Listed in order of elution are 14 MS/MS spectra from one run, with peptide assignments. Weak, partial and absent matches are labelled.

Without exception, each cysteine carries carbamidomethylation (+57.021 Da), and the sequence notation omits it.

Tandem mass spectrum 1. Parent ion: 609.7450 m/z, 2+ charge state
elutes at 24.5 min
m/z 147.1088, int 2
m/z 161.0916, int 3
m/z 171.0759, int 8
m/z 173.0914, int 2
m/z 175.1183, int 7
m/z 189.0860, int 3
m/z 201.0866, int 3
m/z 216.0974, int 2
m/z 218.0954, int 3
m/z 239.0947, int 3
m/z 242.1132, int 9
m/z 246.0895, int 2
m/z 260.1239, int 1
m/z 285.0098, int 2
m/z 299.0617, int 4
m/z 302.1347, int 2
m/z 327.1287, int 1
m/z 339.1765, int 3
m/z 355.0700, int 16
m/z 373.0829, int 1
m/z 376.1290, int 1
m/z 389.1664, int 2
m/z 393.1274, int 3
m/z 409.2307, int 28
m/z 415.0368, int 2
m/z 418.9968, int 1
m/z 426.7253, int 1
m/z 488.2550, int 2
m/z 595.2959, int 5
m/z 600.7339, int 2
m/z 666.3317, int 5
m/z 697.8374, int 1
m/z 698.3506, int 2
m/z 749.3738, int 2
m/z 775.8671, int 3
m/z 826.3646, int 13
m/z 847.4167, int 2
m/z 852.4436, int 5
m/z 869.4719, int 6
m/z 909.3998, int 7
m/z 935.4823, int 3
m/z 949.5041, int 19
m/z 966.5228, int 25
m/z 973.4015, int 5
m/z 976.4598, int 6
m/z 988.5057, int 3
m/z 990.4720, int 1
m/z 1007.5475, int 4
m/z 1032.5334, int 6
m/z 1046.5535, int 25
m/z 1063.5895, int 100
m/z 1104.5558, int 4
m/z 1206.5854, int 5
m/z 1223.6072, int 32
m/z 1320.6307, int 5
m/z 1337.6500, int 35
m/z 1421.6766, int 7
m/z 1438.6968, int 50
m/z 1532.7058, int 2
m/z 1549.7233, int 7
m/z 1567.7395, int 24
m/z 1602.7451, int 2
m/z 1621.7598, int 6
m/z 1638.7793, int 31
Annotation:
409.2307,y3
826.3646,y7
175.1183,y1
909.3998,y8-64
666.3317,y6
973.4015,y8
595.2959,y5
393.1274,b3
218.0954,a2
246.0895,b2
600.7339,prec-18^2
Top hit: NMM(+15.99)CAADPHR
Estimated probability: 90%
Modifications: oxidation on M3 | Formula: C46H75N17O16S3 | Backbone bonds with an ion: 6 of 9 | Residues the ladder does not order: N1-M2, A6-D7, P8-H9

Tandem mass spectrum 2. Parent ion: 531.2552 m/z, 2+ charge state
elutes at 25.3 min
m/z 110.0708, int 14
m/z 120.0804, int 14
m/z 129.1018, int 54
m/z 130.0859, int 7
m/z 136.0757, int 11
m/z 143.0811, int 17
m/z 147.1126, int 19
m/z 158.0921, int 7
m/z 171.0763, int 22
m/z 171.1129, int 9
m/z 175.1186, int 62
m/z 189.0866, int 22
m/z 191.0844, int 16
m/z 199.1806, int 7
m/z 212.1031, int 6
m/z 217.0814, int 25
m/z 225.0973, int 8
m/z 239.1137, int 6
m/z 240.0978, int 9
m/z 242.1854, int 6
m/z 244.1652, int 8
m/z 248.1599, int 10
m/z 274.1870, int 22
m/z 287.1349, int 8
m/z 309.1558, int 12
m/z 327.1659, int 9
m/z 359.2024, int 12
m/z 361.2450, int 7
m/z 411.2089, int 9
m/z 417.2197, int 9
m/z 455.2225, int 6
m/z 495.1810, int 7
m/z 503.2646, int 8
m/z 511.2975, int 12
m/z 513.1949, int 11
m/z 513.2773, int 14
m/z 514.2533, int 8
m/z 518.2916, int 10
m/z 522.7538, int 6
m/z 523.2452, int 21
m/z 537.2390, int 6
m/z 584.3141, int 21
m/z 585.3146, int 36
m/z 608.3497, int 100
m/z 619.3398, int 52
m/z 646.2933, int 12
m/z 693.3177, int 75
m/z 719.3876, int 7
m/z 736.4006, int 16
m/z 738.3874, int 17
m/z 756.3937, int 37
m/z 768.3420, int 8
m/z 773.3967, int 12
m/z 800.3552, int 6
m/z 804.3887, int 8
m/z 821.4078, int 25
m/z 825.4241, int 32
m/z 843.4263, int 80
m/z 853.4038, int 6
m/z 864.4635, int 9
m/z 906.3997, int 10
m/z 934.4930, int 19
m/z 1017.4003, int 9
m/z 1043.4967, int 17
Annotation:
843.4263,y7
175.1186,y1
619.3398,y5
756.3937,y6
825.4241,y7-18
738.3874,y6-18
191.0844,a2
110.0708,H immonium
518.2916,y4
158.0921,y1-17
Top hit: SMSHTETIR
Estimated probability: 90%
Modifications: none | Formula: C42H72N14O16S | Backbone bonds with an ion: 5 of 8 | Residues the ladder does not order: S1-M2, E6-I8

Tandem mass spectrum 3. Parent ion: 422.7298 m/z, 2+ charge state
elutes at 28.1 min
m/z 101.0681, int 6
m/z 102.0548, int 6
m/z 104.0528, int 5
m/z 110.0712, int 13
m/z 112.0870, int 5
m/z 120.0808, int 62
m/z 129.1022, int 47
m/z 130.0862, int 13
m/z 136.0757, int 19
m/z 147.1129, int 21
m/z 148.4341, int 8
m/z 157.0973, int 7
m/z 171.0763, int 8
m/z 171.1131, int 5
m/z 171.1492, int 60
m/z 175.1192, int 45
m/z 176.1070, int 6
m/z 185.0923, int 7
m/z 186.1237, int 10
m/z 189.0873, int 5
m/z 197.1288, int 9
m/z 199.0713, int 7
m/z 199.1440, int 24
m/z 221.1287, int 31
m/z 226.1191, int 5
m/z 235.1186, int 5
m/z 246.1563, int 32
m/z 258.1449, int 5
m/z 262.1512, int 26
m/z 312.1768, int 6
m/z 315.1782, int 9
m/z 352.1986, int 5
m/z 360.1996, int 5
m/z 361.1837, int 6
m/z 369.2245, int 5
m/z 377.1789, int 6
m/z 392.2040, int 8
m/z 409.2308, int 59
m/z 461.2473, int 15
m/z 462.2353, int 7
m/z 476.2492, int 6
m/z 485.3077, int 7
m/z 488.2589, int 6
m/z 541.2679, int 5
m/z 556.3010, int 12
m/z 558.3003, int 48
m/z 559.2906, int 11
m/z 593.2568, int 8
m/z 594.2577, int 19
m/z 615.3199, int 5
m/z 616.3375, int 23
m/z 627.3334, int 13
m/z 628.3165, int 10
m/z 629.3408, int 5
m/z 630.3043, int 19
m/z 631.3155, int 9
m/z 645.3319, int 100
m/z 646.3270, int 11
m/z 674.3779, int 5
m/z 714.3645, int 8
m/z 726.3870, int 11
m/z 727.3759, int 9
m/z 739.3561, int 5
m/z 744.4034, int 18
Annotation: no ion series assigned
Top hit: no peptide assigned
A peptide near this m/z would explain some peaks: VVSPTNAR, 2+, precursor 422.24. Ions: y1 175.1192, b2 199.1440, y2 246.1563, y3 360.1996, y4 461.2473, y5 558.3003, y6 645.3319, y7 744.4034

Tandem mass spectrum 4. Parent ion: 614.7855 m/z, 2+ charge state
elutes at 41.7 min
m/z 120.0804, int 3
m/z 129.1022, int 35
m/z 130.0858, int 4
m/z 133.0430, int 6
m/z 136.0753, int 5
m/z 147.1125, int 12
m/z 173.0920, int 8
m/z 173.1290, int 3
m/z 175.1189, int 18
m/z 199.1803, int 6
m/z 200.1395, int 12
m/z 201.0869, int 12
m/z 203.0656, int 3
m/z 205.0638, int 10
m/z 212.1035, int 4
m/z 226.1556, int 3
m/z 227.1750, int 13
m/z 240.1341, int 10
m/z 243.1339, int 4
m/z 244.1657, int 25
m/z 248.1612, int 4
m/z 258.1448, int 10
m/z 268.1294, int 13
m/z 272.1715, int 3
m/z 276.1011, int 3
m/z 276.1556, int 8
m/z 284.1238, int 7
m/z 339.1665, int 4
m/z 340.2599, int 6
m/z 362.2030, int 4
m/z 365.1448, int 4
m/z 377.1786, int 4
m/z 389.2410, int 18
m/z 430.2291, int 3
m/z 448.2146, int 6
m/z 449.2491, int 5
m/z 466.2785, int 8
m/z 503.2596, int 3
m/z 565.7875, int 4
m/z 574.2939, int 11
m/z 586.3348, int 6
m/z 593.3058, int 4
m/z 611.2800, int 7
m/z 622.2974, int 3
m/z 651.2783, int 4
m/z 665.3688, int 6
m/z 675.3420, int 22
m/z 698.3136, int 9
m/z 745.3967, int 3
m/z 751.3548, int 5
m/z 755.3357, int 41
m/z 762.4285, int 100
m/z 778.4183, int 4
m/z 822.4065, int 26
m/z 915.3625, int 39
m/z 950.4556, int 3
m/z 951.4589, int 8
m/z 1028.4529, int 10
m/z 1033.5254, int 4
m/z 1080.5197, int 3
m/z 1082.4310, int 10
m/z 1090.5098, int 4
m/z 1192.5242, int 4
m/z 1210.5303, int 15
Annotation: no ion series assigned
Top hit: not identified

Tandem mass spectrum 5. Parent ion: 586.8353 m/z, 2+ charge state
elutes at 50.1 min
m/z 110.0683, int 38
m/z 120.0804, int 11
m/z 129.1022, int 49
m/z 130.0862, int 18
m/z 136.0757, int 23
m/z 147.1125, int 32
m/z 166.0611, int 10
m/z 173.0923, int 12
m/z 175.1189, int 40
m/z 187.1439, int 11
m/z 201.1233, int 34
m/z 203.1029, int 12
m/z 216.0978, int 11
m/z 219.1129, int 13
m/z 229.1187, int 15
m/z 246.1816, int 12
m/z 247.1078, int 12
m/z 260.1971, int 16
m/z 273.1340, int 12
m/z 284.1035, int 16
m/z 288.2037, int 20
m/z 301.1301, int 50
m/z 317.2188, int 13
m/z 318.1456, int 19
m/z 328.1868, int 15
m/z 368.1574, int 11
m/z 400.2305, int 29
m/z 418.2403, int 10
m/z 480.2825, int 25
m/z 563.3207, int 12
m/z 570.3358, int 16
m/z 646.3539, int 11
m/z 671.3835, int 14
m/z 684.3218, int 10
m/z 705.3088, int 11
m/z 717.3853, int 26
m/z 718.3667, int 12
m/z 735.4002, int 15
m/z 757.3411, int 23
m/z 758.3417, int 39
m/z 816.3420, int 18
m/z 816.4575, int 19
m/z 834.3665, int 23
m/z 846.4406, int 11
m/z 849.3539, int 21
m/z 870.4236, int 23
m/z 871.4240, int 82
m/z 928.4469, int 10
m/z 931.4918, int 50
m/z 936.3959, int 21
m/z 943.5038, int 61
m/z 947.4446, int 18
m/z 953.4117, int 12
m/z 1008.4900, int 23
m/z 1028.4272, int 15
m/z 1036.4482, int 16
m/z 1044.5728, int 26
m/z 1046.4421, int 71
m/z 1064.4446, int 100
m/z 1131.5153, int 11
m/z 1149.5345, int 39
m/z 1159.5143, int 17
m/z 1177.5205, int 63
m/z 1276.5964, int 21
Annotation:
931.4918,y9
175.1189,y1
400.2305,y4-18
1044.5728,y10
717.3853,y7
816.4575,y8
646.3539,y6
418.2403,y4
Top hit: KLDVALDTAAR
Estimated probability: 90%
Modifications: none | Formula: C50H89N15O17 | Backbone bonds with an ion: 7 of 10 | Residues the ladder does not order: L6-D7, T8-A10

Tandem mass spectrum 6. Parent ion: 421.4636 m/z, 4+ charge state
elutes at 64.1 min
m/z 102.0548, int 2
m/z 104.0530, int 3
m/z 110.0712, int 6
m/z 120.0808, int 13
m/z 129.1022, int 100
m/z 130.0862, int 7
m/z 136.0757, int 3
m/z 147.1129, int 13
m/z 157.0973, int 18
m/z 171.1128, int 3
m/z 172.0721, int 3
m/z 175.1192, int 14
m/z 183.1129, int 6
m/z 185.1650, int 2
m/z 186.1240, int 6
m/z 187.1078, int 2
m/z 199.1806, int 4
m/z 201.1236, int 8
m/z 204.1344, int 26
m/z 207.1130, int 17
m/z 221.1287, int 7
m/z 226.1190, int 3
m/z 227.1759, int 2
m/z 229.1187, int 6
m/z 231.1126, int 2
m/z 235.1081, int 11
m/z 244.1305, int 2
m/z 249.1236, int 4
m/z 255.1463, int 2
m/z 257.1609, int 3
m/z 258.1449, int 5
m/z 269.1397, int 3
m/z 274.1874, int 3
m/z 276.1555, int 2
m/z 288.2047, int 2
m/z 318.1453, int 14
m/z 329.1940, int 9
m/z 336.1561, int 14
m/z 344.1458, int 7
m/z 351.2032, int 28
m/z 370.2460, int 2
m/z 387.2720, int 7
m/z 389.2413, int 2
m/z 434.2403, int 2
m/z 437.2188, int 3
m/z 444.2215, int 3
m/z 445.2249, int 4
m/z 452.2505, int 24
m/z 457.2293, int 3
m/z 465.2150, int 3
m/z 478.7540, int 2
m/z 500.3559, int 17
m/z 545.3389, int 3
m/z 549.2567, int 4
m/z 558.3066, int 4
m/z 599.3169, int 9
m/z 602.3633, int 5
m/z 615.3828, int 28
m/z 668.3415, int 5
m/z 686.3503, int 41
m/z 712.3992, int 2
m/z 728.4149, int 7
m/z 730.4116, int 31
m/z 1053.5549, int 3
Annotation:
129.1022,y1-18
147.1129,y1
120.0808,F immonium
130.0862,y1-17
110.0712,H immonium
258.1449,y2-18
172.0721,b2
104.0530,M immonium
102.0548,E immonium
276.1555,y2
389.2413,y3
Top hit: GNVLGHHFTAEMLEK
Estimated probability: 75%
Looks chimeric with: GVSFTFGK, 2+, precursor 421.72. Ions: b2 157.0973, y2 204.1344, b3 244.1305, y3 351.2032, y4 452.2505, y5 599.3169, y6 686.3503

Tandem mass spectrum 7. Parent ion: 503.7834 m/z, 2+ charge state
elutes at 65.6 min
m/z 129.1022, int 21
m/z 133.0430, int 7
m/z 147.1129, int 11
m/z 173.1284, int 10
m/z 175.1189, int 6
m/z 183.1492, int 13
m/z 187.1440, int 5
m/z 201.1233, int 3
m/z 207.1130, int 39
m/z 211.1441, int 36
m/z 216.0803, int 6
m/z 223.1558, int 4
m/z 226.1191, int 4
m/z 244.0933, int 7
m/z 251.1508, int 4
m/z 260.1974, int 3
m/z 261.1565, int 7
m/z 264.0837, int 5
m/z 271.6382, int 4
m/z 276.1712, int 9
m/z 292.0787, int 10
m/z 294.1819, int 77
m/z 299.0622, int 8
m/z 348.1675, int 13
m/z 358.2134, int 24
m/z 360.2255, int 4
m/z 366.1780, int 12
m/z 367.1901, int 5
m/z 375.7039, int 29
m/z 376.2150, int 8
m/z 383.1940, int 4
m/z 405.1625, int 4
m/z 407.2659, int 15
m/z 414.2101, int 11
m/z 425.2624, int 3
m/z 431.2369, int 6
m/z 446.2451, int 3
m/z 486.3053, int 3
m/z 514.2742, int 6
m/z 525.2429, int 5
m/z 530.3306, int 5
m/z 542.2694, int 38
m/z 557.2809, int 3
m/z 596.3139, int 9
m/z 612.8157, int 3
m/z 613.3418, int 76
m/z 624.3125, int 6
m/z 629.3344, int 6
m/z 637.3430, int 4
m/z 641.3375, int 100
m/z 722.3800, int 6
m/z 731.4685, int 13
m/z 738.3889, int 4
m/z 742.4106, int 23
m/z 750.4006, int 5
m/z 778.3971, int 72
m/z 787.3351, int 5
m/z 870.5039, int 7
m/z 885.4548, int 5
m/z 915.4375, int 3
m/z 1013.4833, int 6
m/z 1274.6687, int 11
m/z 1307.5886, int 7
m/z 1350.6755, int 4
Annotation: no ion series assigned
Top hit: not identified

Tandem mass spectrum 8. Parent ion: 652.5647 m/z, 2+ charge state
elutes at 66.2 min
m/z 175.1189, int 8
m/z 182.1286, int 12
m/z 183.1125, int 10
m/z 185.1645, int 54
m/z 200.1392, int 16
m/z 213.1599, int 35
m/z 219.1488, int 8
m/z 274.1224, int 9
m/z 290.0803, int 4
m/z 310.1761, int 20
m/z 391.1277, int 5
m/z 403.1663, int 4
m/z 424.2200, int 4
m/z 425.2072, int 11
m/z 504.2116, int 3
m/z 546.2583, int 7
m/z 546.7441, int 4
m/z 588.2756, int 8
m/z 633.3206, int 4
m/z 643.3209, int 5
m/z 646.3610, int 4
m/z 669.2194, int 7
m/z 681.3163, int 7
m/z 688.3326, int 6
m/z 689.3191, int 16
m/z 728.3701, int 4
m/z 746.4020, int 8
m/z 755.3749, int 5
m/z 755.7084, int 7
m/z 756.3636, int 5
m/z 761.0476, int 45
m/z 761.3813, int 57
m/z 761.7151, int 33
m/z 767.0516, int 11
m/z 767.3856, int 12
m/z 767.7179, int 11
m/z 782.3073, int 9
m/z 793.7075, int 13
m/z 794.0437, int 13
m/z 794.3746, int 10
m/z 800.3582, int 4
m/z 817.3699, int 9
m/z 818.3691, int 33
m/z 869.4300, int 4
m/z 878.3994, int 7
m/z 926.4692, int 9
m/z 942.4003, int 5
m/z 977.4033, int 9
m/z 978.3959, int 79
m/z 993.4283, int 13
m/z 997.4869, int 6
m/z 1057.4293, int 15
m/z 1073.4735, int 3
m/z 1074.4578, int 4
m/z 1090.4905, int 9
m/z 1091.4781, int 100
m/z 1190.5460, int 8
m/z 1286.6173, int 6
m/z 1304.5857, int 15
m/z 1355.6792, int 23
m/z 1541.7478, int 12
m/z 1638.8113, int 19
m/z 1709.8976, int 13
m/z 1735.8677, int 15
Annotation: no ion series assigned
Top hit: none found
A peptide near this m/z would explain some peaks: LVLCETYNYK, 2+, precursor 651.82. Ions: b2 213.1599, y2 310.1761, y3 424.2200, y5 688.3326, y6 817.3699, y7 977.4033, y8 1090.4905

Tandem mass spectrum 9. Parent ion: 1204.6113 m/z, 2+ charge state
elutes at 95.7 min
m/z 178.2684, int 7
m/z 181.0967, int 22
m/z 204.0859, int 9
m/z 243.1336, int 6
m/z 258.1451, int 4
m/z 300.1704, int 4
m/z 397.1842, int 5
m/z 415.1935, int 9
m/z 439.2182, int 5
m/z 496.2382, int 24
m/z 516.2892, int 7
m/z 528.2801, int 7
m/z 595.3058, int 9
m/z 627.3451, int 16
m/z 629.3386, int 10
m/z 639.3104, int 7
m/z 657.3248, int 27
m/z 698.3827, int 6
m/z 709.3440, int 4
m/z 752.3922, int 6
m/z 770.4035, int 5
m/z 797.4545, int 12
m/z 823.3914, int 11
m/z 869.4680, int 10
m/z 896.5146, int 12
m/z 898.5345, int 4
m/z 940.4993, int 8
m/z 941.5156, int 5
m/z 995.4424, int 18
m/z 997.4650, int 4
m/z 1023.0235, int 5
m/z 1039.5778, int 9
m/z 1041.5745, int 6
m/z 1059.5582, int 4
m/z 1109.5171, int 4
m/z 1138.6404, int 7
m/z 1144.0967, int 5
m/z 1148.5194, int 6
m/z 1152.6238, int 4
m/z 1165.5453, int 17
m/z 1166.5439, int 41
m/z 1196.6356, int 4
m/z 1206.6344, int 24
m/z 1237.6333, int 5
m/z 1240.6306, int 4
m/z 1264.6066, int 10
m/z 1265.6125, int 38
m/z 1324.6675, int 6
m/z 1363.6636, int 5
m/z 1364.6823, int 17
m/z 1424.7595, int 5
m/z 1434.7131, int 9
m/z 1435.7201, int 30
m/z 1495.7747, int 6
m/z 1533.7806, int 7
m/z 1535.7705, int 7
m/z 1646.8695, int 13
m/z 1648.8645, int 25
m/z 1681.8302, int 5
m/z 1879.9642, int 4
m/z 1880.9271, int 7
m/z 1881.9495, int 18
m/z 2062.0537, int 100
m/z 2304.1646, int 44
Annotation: no ion series assigned
Top hit: no peptide assigned

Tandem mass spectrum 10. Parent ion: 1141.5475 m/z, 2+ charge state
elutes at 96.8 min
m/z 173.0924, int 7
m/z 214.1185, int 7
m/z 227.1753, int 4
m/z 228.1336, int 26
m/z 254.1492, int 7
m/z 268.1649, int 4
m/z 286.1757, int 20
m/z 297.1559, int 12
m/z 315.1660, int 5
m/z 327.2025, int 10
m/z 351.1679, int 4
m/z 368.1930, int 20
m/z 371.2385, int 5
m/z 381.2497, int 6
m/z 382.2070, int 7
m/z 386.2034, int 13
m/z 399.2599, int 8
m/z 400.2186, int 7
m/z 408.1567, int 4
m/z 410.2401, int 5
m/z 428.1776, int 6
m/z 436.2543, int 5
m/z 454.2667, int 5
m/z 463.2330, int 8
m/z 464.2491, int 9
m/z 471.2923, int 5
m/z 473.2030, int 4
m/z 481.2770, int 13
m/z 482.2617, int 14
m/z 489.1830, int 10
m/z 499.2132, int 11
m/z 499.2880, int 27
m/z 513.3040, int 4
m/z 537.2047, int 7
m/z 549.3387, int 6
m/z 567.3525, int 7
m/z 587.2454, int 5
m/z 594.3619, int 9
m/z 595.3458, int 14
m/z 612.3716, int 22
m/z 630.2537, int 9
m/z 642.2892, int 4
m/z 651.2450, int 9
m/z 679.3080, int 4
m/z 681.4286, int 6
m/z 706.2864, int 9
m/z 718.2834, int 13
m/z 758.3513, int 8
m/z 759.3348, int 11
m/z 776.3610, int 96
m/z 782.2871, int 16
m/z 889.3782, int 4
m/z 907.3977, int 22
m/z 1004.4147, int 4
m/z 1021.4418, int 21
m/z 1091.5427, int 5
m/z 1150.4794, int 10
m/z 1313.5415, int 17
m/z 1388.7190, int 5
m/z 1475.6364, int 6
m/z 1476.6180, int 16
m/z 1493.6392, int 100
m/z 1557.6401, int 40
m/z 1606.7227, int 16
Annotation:
1493.6392,y13-64
776.3610,y7
1557.6401,y13
499.2880,b5
228.1336,b2
907.3977,y8
612.3716,b6
1021.4418,y9
286.1757,TAL internal
1313.5415,y11
782.2871,PM(+15.99)YENM internal
1606.7227,y14-64
482.2617,b5-17
595.3458,b6-17
481.2770,b5-18
386.2034,NVTA internal
297.1559,NVT-18 internal
499.2132,PSENA internal
759.3348,y7-17
1150.4794,y10
327.2025,b3
630.2537,PSENAM internal
594.3619,b6-18
651.2450,PM(+15.99)YEN internal
399.2599,TALL internal
758.3513,y7-18
463.2330,y4
214.1185,NV internal
537.2047,PM(+15.99)YE internal
173.0924,TA internal
428.1776,PSEN internal
410.2401,b4-18
471.2923,a5
315.1660,NVT internal
408.1567,PM(+15.99)Y internal
1004.4147,y9-17
227.1753,LL internal
679.3080,y6
268.1649,TAL-18 internal
Top hit: INVTALLPM(+15.99)YENMPSENAMK
Estimated probability: 99%
Modifications: oxidation on M9 | Formula: C98H160N24O32S3 | Backbone bonds with an ion: 12 of 19 | Residues the ladder does not order: I1-N2, T4-A5, P8-M9, S15-E16, N17-K20

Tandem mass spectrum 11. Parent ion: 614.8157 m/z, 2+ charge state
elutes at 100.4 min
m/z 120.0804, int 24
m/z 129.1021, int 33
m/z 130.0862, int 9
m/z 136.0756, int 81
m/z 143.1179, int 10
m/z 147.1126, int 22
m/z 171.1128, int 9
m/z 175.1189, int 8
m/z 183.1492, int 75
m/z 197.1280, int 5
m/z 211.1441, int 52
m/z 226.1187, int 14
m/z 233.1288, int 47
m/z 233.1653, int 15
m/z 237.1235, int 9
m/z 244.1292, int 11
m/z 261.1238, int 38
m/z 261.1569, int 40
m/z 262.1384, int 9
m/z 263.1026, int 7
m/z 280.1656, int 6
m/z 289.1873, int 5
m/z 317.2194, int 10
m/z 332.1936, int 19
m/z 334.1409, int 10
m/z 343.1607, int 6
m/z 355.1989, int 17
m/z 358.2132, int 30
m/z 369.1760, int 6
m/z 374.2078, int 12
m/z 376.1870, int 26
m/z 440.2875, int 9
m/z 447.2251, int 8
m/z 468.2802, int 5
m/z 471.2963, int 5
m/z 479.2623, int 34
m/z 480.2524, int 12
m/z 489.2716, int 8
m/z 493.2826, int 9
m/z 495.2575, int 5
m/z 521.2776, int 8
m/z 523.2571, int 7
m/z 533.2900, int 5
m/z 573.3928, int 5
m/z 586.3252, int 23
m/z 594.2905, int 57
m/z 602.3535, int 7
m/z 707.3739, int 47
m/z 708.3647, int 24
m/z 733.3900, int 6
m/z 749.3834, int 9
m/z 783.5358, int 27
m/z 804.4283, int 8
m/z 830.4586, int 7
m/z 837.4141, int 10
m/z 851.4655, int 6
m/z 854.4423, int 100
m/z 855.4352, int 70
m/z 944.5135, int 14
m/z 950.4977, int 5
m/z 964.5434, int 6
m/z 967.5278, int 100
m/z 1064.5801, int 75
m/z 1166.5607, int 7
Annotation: no ion series assigned
Top hit: not identified
A peptide near this m/z would explain some peaks: YPLFLDFANK, 2+, precursor 614.32. Ions: y1 147.1126, b2 261.1238, y2 261.1569, y3 332.1936, b3 374.2078, y4 479.2623, b4 521.2776, y5 594.2905, y6 707.3739, b6 749.3834, y7 854.4423, y8 967.5278, y9 1064.5801

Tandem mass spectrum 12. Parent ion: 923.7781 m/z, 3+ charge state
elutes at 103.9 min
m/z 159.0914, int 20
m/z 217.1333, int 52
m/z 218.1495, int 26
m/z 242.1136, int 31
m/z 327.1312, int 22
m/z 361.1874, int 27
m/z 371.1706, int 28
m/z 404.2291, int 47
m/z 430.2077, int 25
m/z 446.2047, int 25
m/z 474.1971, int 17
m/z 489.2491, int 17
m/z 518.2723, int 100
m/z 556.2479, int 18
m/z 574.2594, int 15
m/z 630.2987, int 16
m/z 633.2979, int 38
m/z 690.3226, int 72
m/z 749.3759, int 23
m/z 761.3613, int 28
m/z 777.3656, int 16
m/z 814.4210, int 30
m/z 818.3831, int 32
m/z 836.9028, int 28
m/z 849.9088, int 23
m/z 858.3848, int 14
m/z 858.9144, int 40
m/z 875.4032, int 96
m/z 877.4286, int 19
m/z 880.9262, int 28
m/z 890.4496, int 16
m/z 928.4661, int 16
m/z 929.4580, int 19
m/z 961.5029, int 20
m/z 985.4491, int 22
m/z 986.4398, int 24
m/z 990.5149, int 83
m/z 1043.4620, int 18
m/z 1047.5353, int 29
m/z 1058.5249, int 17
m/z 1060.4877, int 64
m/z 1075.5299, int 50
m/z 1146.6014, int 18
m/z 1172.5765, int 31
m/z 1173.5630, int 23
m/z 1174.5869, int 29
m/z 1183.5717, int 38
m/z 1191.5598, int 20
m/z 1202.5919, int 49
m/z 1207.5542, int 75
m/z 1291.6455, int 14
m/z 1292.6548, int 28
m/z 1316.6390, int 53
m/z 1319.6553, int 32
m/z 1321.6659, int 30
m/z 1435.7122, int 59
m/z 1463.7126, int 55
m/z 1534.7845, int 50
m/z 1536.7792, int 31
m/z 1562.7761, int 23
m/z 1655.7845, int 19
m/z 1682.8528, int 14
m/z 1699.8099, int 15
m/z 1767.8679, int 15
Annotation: no ion series assigned
Top hit: unknown
A peptide near this m/z would explain some peaks: SGPFGQIFRPDNFVFGQGGAGNNWAK, 3+, precursor 923.45. Ions: y2 218.1495, b3 242.1136, y3 404.2291, b5 446.2047, y4 518.2723, b6 574.2594, b9 990.5149, b11 1202.5919, b12 1316.6390, b13 1463.7126, b14 1562.7761

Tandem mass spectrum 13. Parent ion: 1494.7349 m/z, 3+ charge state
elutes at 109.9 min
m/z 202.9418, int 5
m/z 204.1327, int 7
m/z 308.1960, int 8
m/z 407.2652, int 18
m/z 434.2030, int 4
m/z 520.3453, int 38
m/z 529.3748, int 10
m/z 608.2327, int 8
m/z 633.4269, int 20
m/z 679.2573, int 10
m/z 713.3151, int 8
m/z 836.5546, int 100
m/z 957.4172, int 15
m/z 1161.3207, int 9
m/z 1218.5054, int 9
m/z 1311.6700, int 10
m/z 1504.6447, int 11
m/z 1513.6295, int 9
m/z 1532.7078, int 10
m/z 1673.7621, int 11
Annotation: no ion series assigned
Top hit: no reliable match

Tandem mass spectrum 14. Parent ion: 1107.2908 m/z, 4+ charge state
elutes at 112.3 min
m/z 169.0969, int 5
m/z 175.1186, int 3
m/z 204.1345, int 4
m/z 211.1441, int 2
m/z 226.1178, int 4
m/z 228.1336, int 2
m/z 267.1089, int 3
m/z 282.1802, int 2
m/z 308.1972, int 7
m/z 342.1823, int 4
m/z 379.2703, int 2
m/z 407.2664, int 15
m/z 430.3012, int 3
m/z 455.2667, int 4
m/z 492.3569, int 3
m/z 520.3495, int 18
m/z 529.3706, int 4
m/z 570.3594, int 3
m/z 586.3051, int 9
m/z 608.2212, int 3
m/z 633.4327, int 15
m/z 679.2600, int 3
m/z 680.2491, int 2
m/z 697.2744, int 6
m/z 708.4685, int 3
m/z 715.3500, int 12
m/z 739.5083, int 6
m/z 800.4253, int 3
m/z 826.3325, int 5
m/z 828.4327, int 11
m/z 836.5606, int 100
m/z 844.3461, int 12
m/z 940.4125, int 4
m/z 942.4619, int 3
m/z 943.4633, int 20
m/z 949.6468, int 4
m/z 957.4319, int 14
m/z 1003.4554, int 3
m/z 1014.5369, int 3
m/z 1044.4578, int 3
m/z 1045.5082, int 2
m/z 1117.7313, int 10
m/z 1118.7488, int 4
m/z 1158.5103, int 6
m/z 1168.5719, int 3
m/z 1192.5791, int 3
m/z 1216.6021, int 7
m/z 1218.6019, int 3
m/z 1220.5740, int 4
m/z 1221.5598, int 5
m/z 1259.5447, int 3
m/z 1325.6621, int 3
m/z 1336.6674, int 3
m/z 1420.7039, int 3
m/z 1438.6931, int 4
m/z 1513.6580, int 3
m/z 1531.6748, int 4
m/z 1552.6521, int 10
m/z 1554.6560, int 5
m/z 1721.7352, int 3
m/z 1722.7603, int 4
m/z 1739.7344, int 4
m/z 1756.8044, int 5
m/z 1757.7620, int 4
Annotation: no ion series assigned
Top hit: none found
A peptide near this m/z would explain some peaks: EHNMNAFLSNTQGSPQPPFLMEIDYNGCDPAIPPIVLIGK, 4+, precursor 1107.04. Ions: y2 204.1345, b2 267.1089, y4 430.3012, y5 529.3706, b6 697.2744, y7 739.5083, y8 836.5606, b7 844.3461, y9 949.6468, b9 1044.4578, y11 1117.7313, b11 1259.5447

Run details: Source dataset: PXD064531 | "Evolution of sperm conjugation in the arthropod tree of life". Experimental condition: organism: Cuerna striata; material: spermatostyles (pooled from several males); extract: SDS-PAGE gel slice, in-gel tryptic digest; fraction: gel slice 3. Proteins were digested with trypsin. The data come from Orbitrap Fusion Lumos.